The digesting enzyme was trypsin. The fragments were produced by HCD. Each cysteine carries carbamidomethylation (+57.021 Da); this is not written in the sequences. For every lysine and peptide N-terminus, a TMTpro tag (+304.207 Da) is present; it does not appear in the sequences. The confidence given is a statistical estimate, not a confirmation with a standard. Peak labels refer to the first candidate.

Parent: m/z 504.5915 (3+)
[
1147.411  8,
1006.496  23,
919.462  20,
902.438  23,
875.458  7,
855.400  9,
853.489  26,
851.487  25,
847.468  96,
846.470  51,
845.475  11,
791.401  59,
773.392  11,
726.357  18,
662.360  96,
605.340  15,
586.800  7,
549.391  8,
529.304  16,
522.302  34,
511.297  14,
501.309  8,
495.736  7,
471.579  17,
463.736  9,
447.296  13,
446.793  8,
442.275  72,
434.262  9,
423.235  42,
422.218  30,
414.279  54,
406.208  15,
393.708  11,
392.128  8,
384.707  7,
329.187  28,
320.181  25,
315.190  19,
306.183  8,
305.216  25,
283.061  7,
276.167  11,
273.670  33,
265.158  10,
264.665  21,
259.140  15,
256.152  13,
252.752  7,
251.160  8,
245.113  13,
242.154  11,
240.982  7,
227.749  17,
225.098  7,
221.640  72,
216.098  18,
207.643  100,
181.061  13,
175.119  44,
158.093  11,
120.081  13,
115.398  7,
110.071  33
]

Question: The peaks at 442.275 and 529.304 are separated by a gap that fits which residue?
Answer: Observed difference: 87.029. Matching residue: serine (S). Residue mass: 87.032.

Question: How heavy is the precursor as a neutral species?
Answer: That works out to 1510.753 Da: (m/z − 1.00728) × 3.

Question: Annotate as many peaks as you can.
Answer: 175.12 y_1 +R | 276.17 y_2 +T | 423.24 y_3 +F | 522.30 y_4 +V | 726.36 y_6 +GM[Oxidation] | 855.40 y_7 +E | 442.28 b_1 +H | 221.64 b_1++ | 529.30 b_2 +S | 265.16 b_2++ | 329.19 b_3++ +Q | 393.71 b_4++ +E | 422.22 b_5++ +G | 495.74 b_6++ +M[Oxidation] | 158.09 y_1-NH3 | 259.14 y_2-NH3 | 406.21 y_3-NH3 | 605.34 y_5-CH4SO | 662.36 y_6-CH4SO | 791.40 y_7-CH4SO | 919.46 y_8-CH4SO | 1006.50 y_9-CH4SO | 511.30 b_2-H2O | 256.15 b_2-H2O++ | 320.18 b_3-H2O++ | 384.71 b_4-H2O++ | 414.28 a_1 | 501.31 a_2 | 216.10 internal SQ | 110.07 imm H | 120.08 imm F | 305.22 cleaved tag

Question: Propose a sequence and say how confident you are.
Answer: HSQEGM[Oxidation]VFTR
Posterior probability: 0.99
Close rivals: none in contention

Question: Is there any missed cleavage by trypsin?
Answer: There are none.

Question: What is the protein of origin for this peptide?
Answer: Putative RNA polymerase II subunit B1 CTD phosphatase RPAP2 (RPAP2, Q8IXW5), residues 573 to 582.

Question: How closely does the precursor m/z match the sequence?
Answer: Computed m/z 504.5914, giving +0.2 ppm error.